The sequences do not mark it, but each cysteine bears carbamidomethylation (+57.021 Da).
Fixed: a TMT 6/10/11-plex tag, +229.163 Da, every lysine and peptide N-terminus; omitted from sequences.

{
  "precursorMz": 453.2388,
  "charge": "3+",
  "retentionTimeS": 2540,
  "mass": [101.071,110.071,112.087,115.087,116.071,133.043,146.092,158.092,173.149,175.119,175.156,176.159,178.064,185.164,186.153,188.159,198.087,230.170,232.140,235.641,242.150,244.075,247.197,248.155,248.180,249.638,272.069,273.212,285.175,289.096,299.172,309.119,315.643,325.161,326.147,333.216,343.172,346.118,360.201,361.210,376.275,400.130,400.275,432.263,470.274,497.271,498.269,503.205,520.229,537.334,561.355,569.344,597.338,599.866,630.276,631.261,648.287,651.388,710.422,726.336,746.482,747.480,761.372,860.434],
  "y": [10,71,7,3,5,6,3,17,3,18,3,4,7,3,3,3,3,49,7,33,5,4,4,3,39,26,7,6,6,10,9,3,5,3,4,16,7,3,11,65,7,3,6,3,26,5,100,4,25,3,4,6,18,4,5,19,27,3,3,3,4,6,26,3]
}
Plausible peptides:
  MHVLQCQGR, 99%
Molecular formula: C53[13C]4H97N18[15N]O15S2; Monoisotopic mass: 1356.6957 Da; Precursor error: -0.9 ppm; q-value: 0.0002; From protein: Complement component C7 (C7, Q29RQ1); Precursor neutral mass: 1356.695 Da
Fragment assignments: imm Q (101.071), imm H (110.071), imm R-17 (112.087), imm C(cam) (133.043), y(1)-17 (158.092), y(1) (175.119), cleaved tag (230.170), y(2) (232.140), int LQ (242.150), b(2)^2 (249.638), int QC (289.096), b(3)^2 (299.172), a(1) (333.216), y(3)-17 (343.172), int CQG (346.118), y(3) (360.201), b(1) (361.210), a(2) (470.274), b(2) (498.269), y(4)-17 (503.205), y(4) (520.229), a(3) (569.344), b(3) (597.338), y(5)-17 (631.261), y(5) (648.287), b(4) (710.422), y(6) (761.372), y(7) (860.434)

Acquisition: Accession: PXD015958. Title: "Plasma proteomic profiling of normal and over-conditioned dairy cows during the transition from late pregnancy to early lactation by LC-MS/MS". Sample source (organism): Bos taurus. Sample conditions: strain: Holstein; material: blood plasma. The sample was digested using trypsin. Acquired on Q Exactive Plus.